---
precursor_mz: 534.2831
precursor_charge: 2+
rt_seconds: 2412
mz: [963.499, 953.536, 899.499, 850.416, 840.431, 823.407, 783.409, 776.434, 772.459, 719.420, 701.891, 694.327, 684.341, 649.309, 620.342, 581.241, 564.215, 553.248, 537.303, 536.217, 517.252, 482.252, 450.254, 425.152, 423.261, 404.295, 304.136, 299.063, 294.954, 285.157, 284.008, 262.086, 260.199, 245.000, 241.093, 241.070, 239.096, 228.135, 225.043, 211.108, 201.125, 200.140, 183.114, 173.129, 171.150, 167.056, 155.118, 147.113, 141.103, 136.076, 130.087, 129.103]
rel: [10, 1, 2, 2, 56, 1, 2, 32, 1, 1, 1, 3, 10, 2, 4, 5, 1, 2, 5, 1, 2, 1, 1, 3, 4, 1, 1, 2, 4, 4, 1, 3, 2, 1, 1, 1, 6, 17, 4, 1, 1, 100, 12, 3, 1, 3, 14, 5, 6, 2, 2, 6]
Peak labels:
y1+ 147.11
y2+ 260.20
y3+ 423.26
y4+ 537.30
y5+ 684.34
y6+ 783.41
y7+ 840.43
b2+ 228.14
b3+ 285.16
y1-H2O+ 129.10
y1-NH3+ 130.09
y5-CH4SO+ 620.34
y7-CH4SO+ 776.43
y7-NH3+ 823.41
b2-NH3+ 211.11
a2+ 200.14
int M[Oxidation]N 262.09
int GVM[Oxidation] 304.14
int M[Oxidation]NY 425.15
Imm-Y 136.08
Proposed peptides: {"NIGVM[Oxidation]NYLK": "99%"}
Elemental formula: C47H78N12O14S
Theoretical neutral mass: 1066.5481 Da
Error: +3.3 ppm
Matched intensity: 72%
Bond coverage: 7 of 8
Source protein: TATA box-binding protein-associated factor RNA polymerase I subunit A (TAF1A, Q15573)
Location: 127-135
Species: Homo sapiens

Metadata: The sample was taken from Homo sapiens. Protease used: trypsin. Method used for fragmentation: HCD.